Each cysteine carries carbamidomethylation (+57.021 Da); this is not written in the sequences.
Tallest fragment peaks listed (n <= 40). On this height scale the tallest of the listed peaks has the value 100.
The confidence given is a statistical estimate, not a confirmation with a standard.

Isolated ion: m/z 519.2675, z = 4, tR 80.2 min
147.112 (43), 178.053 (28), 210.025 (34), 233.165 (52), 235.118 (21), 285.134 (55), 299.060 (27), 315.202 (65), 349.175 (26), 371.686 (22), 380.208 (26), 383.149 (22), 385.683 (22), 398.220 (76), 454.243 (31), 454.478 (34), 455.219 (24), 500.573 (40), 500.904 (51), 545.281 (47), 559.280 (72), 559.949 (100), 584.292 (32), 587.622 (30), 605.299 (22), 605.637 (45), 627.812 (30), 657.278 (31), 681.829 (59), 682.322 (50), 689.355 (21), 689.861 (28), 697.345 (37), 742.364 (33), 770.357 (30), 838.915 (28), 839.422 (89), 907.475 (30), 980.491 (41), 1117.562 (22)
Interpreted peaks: 147.112 = y1 +K, 315.202 = y3 +PA, 697.345 = y6 +HMN, 349.175 = y6(2+), 907.475 = y8 +PL, 454.243 = y8(2+), 838.915 = y14(2+), 605.299 = y15(3+) +H, 398.220 = b3 +LFH, 584.292 = b9(2+), 689.355 = b11(2+) +PL, 1117.562 = y10-NH3, 380.208 = b3-H2O, 233.165 = a2, 383.149 = HMN internal, 657.278 = PCREN internal, 770.357 = PCRENI internal, 605.637 = y15(3+) isotope, 689.861 = b11(2+) isotope
Leading candidate: LFHPCRENIPLHMNPAK (90%)
Modifications: only the fixed ones; Formula: C92H144N28O23S2; Mass error: +0.4 ppm; Matched intensity: 42%; Backbone bonds with an ion: 6 of 16; Precursor neutral mass: 2073.041 Da

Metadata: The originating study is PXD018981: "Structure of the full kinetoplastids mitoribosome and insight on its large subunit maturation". The study's record names Leishmania tarentolae and Trypanosoma cruzi cruzi. Protease: trypsin. Instrument | Q Exactive.